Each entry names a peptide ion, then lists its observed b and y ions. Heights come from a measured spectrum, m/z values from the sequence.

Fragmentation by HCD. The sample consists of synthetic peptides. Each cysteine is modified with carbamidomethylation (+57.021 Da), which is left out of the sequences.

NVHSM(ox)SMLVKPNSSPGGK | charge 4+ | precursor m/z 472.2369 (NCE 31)
147.113	14	y1
179.608	5	y4^2
204.134	9	y2
214.119	4	b2
261.156	10	y3
336.642	6	b6^2
351.178	8	b3
358.208	32	y4
372.188	16	y8^2
414.211	10	b11^3
436.235	30	y9^2
438.210	7	b4
445.241	4	y5
485.769	14	y10^2
532.273	8	y6
542.311	44	y11^2
558.276	10	y16^3
585.245	8	b5
607.832	7	y12^2
646.315	7	y7
651.348	7	y13^2
672.277	21	b6
743.368	100	y8
768.381	4	y15^2
803.317	4	b7
871.463	17	y9

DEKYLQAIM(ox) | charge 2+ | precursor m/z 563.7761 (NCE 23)
166.053	100	y1
245.077	5	b2
279.137	25	y2
350.174	21	y3
373.172	4	b3
389.193	3	b6^2
424.711	11	b7^2
441.741	1	y7^2
478.233	16	y4
481.253	3	b8^2
536.235	6	b4
591.317	3	y5
649.319	15	b5
754.380	4	y6
777.378	16	b6
848.415	28	b7
882.475	7	y7
961.499	47	b8

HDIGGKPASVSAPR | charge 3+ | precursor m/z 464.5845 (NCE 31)
127.050	5	b2^2
175.119	16	y1
212.103	56	b4^2
253.093	89	b2
272.172	8	y2
343.209	15	y3
353.188	23	b7^2
366.177	27	b3
388.706	22	b8^2
392.719	80	y8^2
423.199	26	b4
430.241	71	y4
432.222	9	b9^2
480.220	37	b5
513.788	15	y11^2
529.309	38	y5
570.330	21	y12^2
608.315	40	b6
609.317	22	b13^2
616.341	95	y6
627.844	44	y13^2
687.378	53	y7
784.431	100	y8